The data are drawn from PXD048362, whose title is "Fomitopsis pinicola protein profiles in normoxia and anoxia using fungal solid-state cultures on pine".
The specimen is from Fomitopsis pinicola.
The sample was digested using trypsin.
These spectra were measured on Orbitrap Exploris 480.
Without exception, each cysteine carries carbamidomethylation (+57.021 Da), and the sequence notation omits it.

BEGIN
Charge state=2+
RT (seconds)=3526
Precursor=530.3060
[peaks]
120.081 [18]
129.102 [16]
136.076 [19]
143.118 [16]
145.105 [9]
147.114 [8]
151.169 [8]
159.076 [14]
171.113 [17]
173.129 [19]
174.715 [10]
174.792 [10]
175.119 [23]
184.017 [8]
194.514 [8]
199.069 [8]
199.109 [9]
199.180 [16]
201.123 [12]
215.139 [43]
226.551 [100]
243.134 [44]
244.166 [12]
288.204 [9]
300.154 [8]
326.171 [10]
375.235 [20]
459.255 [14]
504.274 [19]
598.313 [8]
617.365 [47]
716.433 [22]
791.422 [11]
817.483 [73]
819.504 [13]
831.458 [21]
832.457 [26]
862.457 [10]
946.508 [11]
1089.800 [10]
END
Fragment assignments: 173.129 = internal TV-CO, 175.119 = y1, 201.123 = internal TV, 215.139 = a2, 243.134 = b2, 288.204 = y2, 326.171 = b3-H2O, 375.235 = y3, 504.274 = y4, 617.365 = y5, 716.433 = y6, 817.483 = y7, 946.508 = y8
Shortlist:
- LETVLESLR (very high, 99%)
Calculated mass: 1058.5972 Da; Error: +0.3 ppm; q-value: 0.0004; Measured neutral mass: 1058.597 Da; Order taken from the database: none